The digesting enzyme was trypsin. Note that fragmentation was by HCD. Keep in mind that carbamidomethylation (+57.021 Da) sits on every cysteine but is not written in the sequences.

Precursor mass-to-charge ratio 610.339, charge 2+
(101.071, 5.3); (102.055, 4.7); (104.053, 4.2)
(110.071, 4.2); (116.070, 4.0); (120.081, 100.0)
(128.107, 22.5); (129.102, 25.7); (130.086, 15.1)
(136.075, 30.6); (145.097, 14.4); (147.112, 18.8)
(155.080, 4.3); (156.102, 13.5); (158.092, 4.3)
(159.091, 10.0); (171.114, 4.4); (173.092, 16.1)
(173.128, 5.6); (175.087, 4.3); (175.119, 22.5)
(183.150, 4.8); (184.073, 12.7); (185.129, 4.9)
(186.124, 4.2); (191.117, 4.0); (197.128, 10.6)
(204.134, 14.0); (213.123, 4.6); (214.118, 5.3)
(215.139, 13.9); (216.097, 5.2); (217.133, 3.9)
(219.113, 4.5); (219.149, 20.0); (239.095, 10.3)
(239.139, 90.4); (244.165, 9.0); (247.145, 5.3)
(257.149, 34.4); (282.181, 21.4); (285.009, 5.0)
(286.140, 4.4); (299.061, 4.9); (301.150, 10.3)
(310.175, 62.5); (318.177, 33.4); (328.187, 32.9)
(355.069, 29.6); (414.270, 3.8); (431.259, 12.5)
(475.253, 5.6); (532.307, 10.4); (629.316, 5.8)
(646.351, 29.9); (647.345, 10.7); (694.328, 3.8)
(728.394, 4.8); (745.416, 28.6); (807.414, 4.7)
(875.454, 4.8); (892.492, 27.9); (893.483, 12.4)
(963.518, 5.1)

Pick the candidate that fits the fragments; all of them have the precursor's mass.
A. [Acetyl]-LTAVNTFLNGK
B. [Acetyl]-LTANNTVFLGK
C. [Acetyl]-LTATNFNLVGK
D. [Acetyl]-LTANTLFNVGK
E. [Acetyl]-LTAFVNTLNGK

The answer is E.

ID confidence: very high, 99%
Ions assigned: 147.112 is y(1), 204.134 is y(2), 318.177 is y(3), 431.259 is y(4), 532.307 is y(5), 646.351 is y(6), 745.416 is y(7), 892.492 is y(8), 963.518 is y(9), 156.102 is b(1), 257.149 is b(2), 328.187 is b(3), 475.253 is b(4), 129.102 is y(1)-H2O, 130.086 is y(1)-NH3, 186.124 is y(2)-H2O, 301.150 is y(3)-NH3, 629.316 is y(6)-NH3, 728.394 is y(7)-NH3, 875.454 is y(8)-NH3, 239.139 is b(2)-H2O, 310.175 is b(3)-H2O, 128.107 is a(1), 145.097 is internal-TA-CO, 155.080 is internal-TA-H2O, 173.092 is internal-TA, 191.117 is internal-AF-CO, 197.128 is internal-TL-H2O, 214.118 is internal-VN, 215.139 is internal-TL, 216.097 is internal-NT, 219.113 is internal-AF, 219.149 is internal-FV-CO, 247.145 is internal-FV, 120.081 is immonium F